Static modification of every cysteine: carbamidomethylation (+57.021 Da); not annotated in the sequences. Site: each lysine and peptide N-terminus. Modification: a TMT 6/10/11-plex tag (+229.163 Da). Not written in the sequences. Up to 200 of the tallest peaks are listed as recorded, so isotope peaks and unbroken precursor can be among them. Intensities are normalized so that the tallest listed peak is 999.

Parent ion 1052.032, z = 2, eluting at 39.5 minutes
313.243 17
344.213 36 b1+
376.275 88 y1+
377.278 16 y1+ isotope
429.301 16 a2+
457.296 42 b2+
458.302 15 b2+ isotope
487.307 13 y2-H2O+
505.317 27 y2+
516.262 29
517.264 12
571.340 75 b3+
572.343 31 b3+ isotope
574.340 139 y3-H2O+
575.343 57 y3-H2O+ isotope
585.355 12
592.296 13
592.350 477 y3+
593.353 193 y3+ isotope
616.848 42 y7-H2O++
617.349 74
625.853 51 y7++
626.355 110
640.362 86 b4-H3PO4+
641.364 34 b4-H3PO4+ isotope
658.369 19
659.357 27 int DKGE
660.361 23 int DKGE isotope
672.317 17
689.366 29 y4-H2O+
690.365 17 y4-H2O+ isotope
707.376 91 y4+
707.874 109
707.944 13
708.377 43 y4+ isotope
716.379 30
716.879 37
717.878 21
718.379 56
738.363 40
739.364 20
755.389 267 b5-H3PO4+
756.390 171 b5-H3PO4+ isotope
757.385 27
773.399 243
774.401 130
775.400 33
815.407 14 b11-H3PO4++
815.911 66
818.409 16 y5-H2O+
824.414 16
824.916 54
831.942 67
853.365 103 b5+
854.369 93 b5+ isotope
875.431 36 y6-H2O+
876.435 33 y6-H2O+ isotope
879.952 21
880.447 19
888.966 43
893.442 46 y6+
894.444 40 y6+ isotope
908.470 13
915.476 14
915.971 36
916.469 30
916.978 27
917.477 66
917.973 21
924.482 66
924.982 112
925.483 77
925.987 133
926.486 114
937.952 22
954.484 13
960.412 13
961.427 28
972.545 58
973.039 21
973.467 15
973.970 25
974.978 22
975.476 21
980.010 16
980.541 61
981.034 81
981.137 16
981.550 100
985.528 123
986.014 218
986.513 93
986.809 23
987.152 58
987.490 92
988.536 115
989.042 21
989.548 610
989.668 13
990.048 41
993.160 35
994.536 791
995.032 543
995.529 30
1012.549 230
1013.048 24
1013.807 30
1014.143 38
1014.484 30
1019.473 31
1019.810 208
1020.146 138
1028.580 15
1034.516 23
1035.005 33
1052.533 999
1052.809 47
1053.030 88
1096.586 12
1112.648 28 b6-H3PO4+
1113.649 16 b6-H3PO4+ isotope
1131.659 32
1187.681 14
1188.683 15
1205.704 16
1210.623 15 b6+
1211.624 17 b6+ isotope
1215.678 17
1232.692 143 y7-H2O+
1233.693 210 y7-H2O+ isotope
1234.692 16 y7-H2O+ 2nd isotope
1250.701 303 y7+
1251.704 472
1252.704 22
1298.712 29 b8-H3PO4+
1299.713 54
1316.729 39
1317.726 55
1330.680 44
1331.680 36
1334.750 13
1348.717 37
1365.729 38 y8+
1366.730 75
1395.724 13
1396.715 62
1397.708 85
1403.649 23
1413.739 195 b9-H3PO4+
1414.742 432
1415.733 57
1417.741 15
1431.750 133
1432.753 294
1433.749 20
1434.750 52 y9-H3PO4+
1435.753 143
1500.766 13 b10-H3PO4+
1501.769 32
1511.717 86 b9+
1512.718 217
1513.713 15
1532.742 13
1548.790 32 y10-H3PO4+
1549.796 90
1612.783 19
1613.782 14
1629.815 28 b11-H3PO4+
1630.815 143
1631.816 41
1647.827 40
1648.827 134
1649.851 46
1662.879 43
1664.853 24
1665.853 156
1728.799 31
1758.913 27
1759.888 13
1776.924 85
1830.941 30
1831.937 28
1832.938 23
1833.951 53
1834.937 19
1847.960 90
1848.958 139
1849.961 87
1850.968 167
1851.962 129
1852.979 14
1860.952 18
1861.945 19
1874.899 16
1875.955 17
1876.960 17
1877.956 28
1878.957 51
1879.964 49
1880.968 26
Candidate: NINS[Phospho]DKGEDSEK
Estimated confidence: 99%
Mods: phosphorylation on S4; Elemental formula: C76[13C]12H147N19[15N]3O34P; Calculated monoisotopic mass: 2102.0501 Da; Cleavages seen: 10 of 11; Taxon: Plasmodium falciparum; Observed mass: 2102.049 Da

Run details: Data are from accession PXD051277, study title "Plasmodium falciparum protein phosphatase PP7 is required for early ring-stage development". The biological source of the sample is Plasmodium falciparum 3D7. Cleavage enzyme: trypsin. Peptides were fragmented with CID and the spectra were recorded on Orbitrap Eclipse.